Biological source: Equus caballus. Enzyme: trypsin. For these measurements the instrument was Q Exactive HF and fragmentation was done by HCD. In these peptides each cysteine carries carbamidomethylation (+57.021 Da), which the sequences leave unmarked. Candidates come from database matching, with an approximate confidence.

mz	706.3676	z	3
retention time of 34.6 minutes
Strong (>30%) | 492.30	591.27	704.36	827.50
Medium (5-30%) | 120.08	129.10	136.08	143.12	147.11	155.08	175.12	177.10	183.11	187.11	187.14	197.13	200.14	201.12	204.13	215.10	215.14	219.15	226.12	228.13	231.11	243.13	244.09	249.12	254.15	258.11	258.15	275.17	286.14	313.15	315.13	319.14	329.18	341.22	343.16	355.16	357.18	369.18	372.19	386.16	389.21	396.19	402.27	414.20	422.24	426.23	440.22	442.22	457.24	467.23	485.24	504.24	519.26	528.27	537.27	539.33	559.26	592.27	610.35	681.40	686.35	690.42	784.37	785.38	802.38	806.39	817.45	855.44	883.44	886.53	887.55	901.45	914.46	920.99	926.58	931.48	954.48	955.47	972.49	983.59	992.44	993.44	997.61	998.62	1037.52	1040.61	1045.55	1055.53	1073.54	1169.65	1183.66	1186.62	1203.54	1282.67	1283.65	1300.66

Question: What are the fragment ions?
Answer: 120.08 is imm. F; 129.10 is y1-H2O; 147.11 is y1; 249.12 is a2; 258.15 is y2-NH3; 275.17 is y2; 329.18 is int. TLN; 341.22 is int. LNI; 372.19 is y3-NH3; 389.21 is y3; 442.22 is b8-H2O++; 457.24 is y8-H2O++; 504.24 is y4; 528.27 is b10-H2O++; 537.27 is b10++; 559.26 is b5-H2O; 591.27 is y5; 610.35 is int. PQVATL; 686.35 is y6-H2O; 704.36 is y6; 784.37 is b7-H2O; 802.38 is b7; 883.44 is b8-H2O; 901.45 is b8; 914.46 is y8-NH3; 920.99 is y17++; 931.48 is y8; 954.48 is b9-H2O; 972.49 is b9; 1055.53 is b10-H2O; 1073.54 is b10; 1186.62 is b11; 1283.65 is b12-NH3; 1300.66 is b12

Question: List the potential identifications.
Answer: EFSGRPQVATLNILSDNQK
Conf.: 90%
Probable second peptide in the scan: GAVDAAVPTNIIAAK (2+), giving 228.13 is b3; 343.16 is b4; 402.27 is y4; 414.20 is b5; 485.24 is b6; 827.50 is y8; 997.61 is y10; 1183.66 is y12